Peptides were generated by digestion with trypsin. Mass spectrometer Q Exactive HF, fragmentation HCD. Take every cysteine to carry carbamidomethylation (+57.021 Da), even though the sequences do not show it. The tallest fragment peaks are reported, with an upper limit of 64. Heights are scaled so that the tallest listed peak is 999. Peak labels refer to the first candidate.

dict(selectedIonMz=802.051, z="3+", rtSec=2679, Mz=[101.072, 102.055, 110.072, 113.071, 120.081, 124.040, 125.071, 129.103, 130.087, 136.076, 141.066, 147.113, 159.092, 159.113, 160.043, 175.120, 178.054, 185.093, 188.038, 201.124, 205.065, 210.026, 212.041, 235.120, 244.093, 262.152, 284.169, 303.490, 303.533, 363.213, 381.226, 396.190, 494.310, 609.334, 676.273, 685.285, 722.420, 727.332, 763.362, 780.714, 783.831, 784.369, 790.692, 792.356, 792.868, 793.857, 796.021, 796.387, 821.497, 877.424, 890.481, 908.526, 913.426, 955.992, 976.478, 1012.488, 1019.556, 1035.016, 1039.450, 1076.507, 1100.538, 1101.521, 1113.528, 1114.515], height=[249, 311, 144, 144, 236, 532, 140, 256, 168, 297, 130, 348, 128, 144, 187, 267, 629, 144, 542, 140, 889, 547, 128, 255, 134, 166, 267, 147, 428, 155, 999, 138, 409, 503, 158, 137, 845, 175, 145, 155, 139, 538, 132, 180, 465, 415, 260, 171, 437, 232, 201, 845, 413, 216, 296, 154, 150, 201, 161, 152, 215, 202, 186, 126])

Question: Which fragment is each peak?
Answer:
| m/z | ion |
|---|---|
| 147.113 | y1 +K |
| 284.169 | y2 +H |
| 381.226 | y3 +P |
| 494.310 | y4 +L |
| 609.334 | y5 +D |
| 722.420 | y6 +L |
| 821.497 | y7 +V |
| 908.526 | y8 +S |
| 877.424 | y15++ |
| 1035.016 | y18++ +TTI |
| 1100.538 | y19++ +M |
| 205.065 | b2 +GM(+15.99) |
| 129.103 | y1-H2O |
| 130.087 | y1-NH3 |
| 363.213 | y3-H2O |
| 1019.556 | y9-NH3 |
| 141.066 | b2-CH4SO |
| 676.273 | b12-NH3++ |
| 780.714 | p-CH4SO+++ |
| 796.387 | p-NH3+++ |
| 101.072 | Imm-Q |
| 110.072 | Imm-H |
| 136.076 | Imm-Y |

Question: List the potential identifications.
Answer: GM(+15.99)MTTIHSYTNDQSVLDLPHK, probability 99%

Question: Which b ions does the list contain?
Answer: b2.